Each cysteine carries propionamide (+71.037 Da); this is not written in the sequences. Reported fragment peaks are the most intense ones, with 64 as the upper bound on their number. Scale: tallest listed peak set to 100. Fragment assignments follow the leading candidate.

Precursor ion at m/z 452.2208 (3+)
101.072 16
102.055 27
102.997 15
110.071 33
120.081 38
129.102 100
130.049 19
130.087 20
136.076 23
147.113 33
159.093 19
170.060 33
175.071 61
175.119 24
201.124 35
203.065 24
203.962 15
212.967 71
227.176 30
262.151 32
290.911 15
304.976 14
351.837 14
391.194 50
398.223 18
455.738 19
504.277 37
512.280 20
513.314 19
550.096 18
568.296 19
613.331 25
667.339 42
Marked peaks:
mz,ion
175.119,y1
262.151,y2
391.194,y3
504.277,y4
667.339,y5
398.223,y6++
455.738,y7++
512.280,y8++
203.065,b2
175.071,a2
102.055,Imm-E
136.076,Imm-Y
Proposed sequence: DSELDKYLESR
How sure: 0.99
Other candidates: none
Chemical formula: C57H91N15O23 | Monoisotopic mass: 1353.6412 Da | Bond coverage: 9 of 10 | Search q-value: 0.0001 | Protein match: Protein phosphatase 1B (PPM1B, O62830) | Position in protein: 309-319 | Species: Bos taurus

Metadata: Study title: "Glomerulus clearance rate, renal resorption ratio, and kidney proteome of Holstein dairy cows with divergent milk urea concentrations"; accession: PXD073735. Sample species: Bos taurus. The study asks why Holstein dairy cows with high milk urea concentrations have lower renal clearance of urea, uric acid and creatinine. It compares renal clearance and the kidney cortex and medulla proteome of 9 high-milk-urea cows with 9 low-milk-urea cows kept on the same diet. Conditions of this sample: strain: German Holstein; material: kidney cortex and medulla; medium: total mixed ration, 15% crude protein. Digestion was done with trypsin. Instrument | Q Exactive HF.